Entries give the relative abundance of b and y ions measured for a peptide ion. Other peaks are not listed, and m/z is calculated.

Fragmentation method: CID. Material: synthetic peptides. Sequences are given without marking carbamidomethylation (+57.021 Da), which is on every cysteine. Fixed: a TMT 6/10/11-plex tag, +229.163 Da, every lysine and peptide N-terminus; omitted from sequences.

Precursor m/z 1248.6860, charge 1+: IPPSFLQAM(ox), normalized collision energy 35
906.439|100 (y8)
1083.640|23 (b8)
1012.603|13 (b7)
884.544|8 (b6)
771.460|4 (b5)
624.392|2 (b4)
809.386|1 (y7)

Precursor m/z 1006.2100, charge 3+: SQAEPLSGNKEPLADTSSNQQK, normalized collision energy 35
1186.645|100 (y18^2)
645.341|75 (b4)
800.441|70 (b11^2)
1021.548|63 (y7)
1417.748|52 (y11)
735.919|33 (b10^2)
905.509|33 (b13^2)
1136.574|28 (y8)
941.028|26 (b14^2)
998.541|23 (b15^2)
1321.177|23 (b21^2)
516.298|19 (b3)
445.261|17 (b2)
1207.612|17 (y9)
1286.685|17 (y20^2)
833.468|15 (y5)
1081.576|15 (y16^2)
376.276|13 (y1)
920.500|13 (y6)
942.509|13 (b7)
1038.060|13 (y15^2)
855.477|12 (b6)
1251.166|12 (y19^2)
504.334|11 (y2)
1257.148|11 (b20^2)
746.436|10 (y4)
848.967|10 (b12^2)
1138.118|10 (y17^2)
952.528|9 (y13^2)
1049.065|9 (b16^2)
1193.119|9 (b19^2)
1092.581|8 (b17^2)
1350.714|8 (y21^2)
1599.874|8 (b11)
632.393|6 (y3)
1113.574|6 (b9)
1546.791|6 (y12)
317.202|5 (b1)
417.238|5 (y5^2)
709.378|5 (y11^2)
1320.696|5 (y10)
999.531|4 (b8)
742.393|3 (b5)
1470.832|2 (b10)
1810.011|1 (b13)
1996.075|1 (b15)

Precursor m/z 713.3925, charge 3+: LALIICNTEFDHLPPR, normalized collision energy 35
885.477|100 (b13^2)
369.224|71 (y3)
828.935|37 (b12^2)
640.460|30 (b4)
753.544|24 (b5)
881.463|15 (y7)
482.309|14 (y4)
693.317|13 (y11^2)
527.375|12 (b3)
619.367|11 (y5)
556.280|9 (y9^2)
734.394|8 (y6)
913.574|8 (b6)
1010.505|8 (y8)
1519.803|8 (b11)
310.187|6 (y5^2)
934.003|6 (b14^2)
613.302|5 (y10^2)
1111.553|5 (y9)
414.291|4 (b2)
441.235|4 (y7^2)
806.401|4 (y13^2)
862.943|4 (y14^2)
898.462|4 (y15^2)
1225.596|4 (y10)
1257.707|4 (b9)
272.172|3 (y2)
343.254|3 (b1)
505.756|3 (y8^2)
749.859|3 (y12^2)
1027.617|3 (b7)
982.529|2 (b15^2)
1128.665|2 (b8)
1385.627|2 (y11)
1404.776|2 (b10)
367.701|1 (y6^2)

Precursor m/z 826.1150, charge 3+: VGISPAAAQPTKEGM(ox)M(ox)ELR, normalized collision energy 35
790.902|100 (y11^2)
855.004|67 (b13^2)
499.344|33 (b3)
586.376|33 (b4)
754.466|33 (b6)
1024.599|33 (b9)
1074.553|33 (y18^2)
1095.071|33 (b17^2)

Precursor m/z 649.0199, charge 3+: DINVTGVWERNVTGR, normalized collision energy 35
800.931|100 (y14^2)
885.970|58 (b14^2)
572.324|41 (b3)
829.462|41 (b6)
351.704|40 (y6^2)
928.530|34 (b7)
546.299|25 (y5)
744.389|25 (y13^2)
671.393|23 (b4)
857.460|23 (b13^2)
637.834|22 (y11^2)
757.402|22 (b11^2)
345.197|21 (b1)
700.380|19 (b10^2)
772.440|16 (b5)
806.936|13 (b12^2)
587.310|12 (y10^2)
687.368|12 (y12^2)
333.188|11 (y3)
458.281|11 (b2)
1243.652|10 (b9)
432.257|8 (y4)
273.653|5 (y5^2)
509.265|5 (y8^2)
1114.609|4 (b8)
232.140|3 (y2)
416.225|3 (y7^2)
558.799|3 (y9^2)
702.401|3 (y6)
831.443|3 (y7)
1017.522|2 (y8)

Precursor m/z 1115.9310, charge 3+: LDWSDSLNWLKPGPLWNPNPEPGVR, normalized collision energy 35
909.004|100 (b11^2)
1529.786|70 (y14)
1459.742|33 (b10)
1250.687|32 (y20^2)
846.419|27 (b5)
1444.756|23 (y23^2)
1241.170|20 (b17^2)
865.453|17 (y8)
458.281|15 (b2)
1346.658|15 (b9)
428.262|14 (y4)
944.026|13 (y15^2)
1817.000|12 (b11)
979.496|9 (y9)
986.041|8 (b13^2)
1160.578|8 (b8)
765.397|7 (y14^2)
1091.109|7 (b15^2)
1184.149|7 (b16^2)
1502.269|7 (y24^2)
1586.337|7 (b24^2)
654.357|6 (y6)
1093.607|6 (y17^2)
1165.575|5 (y10)
1375.712|5 (y12)
1432.733|5 (y13)
1000.568|4 (y16^2)
1046.536|4 (b7)
1351.716|4 (y22^2)
644.361|3 (b3)
933.452|3 (b6)
1308.200|3 (y21^2)
1887.044|3 (y15)
343.254|2 (b1)
731.393|2 (b4)
1150.629|2 (y18^2)
1034.567|1 (b14^2)
1971.074|1 (b13)

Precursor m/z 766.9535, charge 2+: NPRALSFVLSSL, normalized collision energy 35
657.890|100 (b10^2)
701.406|72 (b11^2)
557.832|70 (b8^2)
614.374|70 (b9^2)
1114.657|26 (b8)
1189.694|21 (y11)
508.298|19 (b7^2)
1227.741|17 (b9)
344.213|11 (b1)
1015.589|11 (b7)
781.488|5 (b5)
1314.773|5 (b10)
868.520|4 (b6)
434.764|3 (b6^2)
597.367|3 (b3)
668.404|3 (b4)
752.419|3 (y7)
306.166|2 (y3)
419.250|2 (y4)
665.387|2 (y6)
219.134|1 (y2)
518.318|1 (y5)
595.351|1 (y11^2)

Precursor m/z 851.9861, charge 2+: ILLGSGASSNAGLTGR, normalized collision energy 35
1134.550|100 (y13)
1360.718|64 (y15)
456.338|59 (b2)
1247.634|57 (y14)
569.422|49 (b3)
343.254|45 (b1)
990.496|25 (y11)
626.444|22 (b4)
1077.528|22 (y12)
713.476|17 (b5)
862.438|15 (y9)
770.497|12 (b6)
1200.679|12 (b11)
841.534|11 (b7)
775.406|10 (y8)
928.567|10 (b8)
1257.700|10 (b12)
1370.784|10 (b13)
933.475|9 (y10)
1129.641|9 (b10)
503.294|6 (y5)
574.331|6 (y6)
688.374|6 (y7)
1528.853|6 (b15)
1015.599|4 (b9)
1471.832|4 (b14)
333.188|3 (y3)
446.272|2 (y4)
539.268|1 (y12^2)

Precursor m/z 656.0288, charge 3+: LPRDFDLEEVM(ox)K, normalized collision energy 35
487.269|100 (b6^2)
608.332|25 (b8^2)
356.221|20 (b4^2)
672.854|20 (b9^2)
722.388|20 (b10^2)
993.549|15 (y6)
812.416|10 (y11^2)
343.254|5 (b1)
376.276|5 (y1)
523.311|5 (y2)
622.380|5 (y3)
751.422|5 (y4)

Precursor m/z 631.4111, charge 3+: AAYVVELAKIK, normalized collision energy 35
702.437|100 (b9^2)
515.873|81 (y5^2)
376.276|64 (y1)
862.487|54 (b6)
489.360|53 (y2)
535.308|48 (b3)
758.979|41 (b10^2)
580.394|39 (y6^2)
679.463|34 (y8^2)
796.513|34 (y10^2)
459.331|33 (y4^2)
760.994|30 (y9^2)
423.812|25 (y3^2)
733.445|25 (b5)
372.244|24 (b2)
301.207|22 (b1)
634.376|22 (b4)
846.618|20 (y3)
917.655|20 (y4)
975.571|16 (b7)
1046.608|13 (b8)
1030.739|10 (y5)
1159.781|8 (y6)
1258.850|4 (y7)
188.642|1 (y1^2)
1357.918|1 (y8)

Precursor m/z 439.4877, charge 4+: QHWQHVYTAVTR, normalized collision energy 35
473.746|100 (b5^2)
523.280|93 (b6^2)
547.320|58 (y5)
403.544|54 (b7^3)
375.235|35 (y3)
446.272|31 (y4)
604.812|26 (b7^2)
349.189|17 (b6^3)
276.167|16 (y2)
248.147|14 (b2^2)
710.383|13 (y6)
495.288|12 (b2)
460.905|9 (b9^3)
420.888|8 (y10^3)
405.216|7 (b4^2)
527.611|7 (b11^3)
630.828|7 (y10^2)
655.336|7 (b8^2)
175.119|6 (y1)
274.164|6 (y5^2)
316.166|6 (b5^3)
358.229|6 (b1)
341.187|5 (b3^2)
355.695|5 (y6^2)
690.854|5 (b9^2)
809.426|5 (b4)
188.121|2 (y3^2)
223.640|2 (y4^2)
358.861|2 (y9^3)
493.928|2 (b10^3)
466.574|1 (y11^3)
537.788|1 (y9^2)
740.388|1 (b10^2)